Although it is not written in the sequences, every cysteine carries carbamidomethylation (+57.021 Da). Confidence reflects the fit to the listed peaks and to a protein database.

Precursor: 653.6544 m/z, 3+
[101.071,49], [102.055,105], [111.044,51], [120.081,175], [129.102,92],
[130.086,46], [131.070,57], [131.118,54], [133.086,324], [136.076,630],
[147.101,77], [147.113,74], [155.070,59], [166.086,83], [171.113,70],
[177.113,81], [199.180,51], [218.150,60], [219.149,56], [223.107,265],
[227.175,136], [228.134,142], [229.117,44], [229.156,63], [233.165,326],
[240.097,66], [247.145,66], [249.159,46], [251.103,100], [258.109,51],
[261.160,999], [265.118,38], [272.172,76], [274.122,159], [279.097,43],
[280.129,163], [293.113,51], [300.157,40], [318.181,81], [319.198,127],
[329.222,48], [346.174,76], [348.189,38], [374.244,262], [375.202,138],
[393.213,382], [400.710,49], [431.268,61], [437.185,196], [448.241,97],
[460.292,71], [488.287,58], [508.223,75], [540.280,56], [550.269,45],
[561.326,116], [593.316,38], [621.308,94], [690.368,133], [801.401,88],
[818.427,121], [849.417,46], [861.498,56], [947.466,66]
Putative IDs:
1. LCYIALDYEQELETAK | almost certain
Mods: only the fixed ones
Chemical formula: C87H135N19O30S
Calculated monoisotopic mass: 1957.9343 Da
Mass error: +3.6 ppm
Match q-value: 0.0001
Labelled peaks: 147.113 = y1; 218.150 = y2; 319.198 = y3; 448.241 = y4; 561.326 = y5; 690.368 = y6; 818.427 = y7; 947.466 = y8; 274.122 = b2; 437.185 = b3; 550.269 = b4; 621.308 = b5; 849.417 = b7; 129.102 = y1-H2O; 130.086 = y1-NH3; 801.401 = y7-NH3; 400.710 = y7-H2O^2+; 593.316 = a5; 300.157 = internal ALD; 508.223 = internal CYIA; 101.071 = imm Q; 102.055 = imm E; 136.076 = imm Y

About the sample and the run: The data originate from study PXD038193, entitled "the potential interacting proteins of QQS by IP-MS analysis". Taxonomy: Arabidopsis thaliana. Experimental condition: material: anthers; time: flower stage 12-15; genotype: QQS overexpression (35S:QQS-GFP); extract: anti-GFP immunoprecipitation. Enzymatic digestion was performed using trypsin. Instrument: LTQ (fragmentation by HCD).